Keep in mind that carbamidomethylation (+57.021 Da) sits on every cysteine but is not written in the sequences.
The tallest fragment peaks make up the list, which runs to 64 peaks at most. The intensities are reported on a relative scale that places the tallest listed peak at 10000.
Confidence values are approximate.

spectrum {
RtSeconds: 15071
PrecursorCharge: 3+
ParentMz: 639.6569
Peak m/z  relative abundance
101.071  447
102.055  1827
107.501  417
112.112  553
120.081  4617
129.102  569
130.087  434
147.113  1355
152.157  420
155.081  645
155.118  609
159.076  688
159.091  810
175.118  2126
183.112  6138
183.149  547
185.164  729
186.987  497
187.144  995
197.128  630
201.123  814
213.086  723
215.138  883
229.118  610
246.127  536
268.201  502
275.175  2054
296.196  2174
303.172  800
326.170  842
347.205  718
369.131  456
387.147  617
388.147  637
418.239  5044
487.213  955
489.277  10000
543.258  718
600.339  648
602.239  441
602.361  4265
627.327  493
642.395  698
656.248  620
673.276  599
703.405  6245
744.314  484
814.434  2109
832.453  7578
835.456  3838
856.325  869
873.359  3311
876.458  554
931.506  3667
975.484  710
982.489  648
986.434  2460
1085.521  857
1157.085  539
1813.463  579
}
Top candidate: ASDNVDAAELVETIAATAR
Assignment confidence: very strong
Competing matches: none close
Modified residues: none | Theoretical neutral mass: 1915.9487 Da | Error: +0.1 ppm | Intensity explained: 62% | Cleavages seen: 15 of 18 | Protein match: Pyridoxal-dependent decarboxylase domain-containing protein 1 (PDXDC1, Q6P996) | Protein's organism: Homo sapiens | Residues the ladder does not order: A1-S2, D3-N4, T17-A18
Matched peaks: immonium E 102.055; b2 159.076; y1 175.118; TI-CO internal 187.144; TI-H2O internal 197.128; VE-CO internal 201.123; TI internal 215.138; VE internal 229.118; y3 347.205; DAAE internal 387.147; b4 388.147; y4 418.239; b5 487.213; y5 489.277; b6 602.239; y6 602.361; b7-NH3 656.248; b7 673.276; y7 703.405; b8 744.314; y8-H2O 814.434; y8 832.453; b9-NH3 856.325; b9 873.359; y9 931.506; b10 986.434; b11 1085.521

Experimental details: Sample organism: Homo sapiens. The data were collected using HCD fragmentation.